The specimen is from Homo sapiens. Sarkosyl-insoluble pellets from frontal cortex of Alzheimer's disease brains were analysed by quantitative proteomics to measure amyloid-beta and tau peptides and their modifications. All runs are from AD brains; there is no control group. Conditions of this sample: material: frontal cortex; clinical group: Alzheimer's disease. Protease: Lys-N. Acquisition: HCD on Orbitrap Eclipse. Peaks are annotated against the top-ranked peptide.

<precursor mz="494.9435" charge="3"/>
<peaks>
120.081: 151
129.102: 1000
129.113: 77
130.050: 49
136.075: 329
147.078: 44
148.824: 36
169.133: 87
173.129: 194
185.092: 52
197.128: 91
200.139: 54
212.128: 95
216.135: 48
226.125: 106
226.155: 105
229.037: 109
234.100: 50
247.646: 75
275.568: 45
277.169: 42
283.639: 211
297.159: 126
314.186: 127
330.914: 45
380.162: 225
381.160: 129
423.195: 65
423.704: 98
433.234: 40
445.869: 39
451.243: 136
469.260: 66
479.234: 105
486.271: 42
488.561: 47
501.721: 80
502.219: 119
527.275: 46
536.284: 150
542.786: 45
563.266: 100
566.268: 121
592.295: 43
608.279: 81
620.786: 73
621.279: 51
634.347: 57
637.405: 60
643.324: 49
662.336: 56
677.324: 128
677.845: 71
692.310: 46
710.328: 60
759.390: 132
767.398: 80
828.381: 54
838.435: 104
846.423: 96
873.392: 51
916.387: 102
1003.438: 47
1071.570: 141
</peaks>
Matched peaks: y5 (563.266); y6 (662.336); y7 (759.390); y8 (846.423); y10 (1071.570); y10++ (536.284); y12++ (634.347); b2 (216.135); b6 (637.405)
Best match: KSPVPKSPVEEAKS (90%)
Mods: none
Elemental formula: C65H111N17O22
Calculated mass: 1481.8090 Da
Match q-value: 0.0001
Taxon: Homo sapiens
Order not shown by the fragments: K1-S2, P3-V4, P5-K6, E10-S14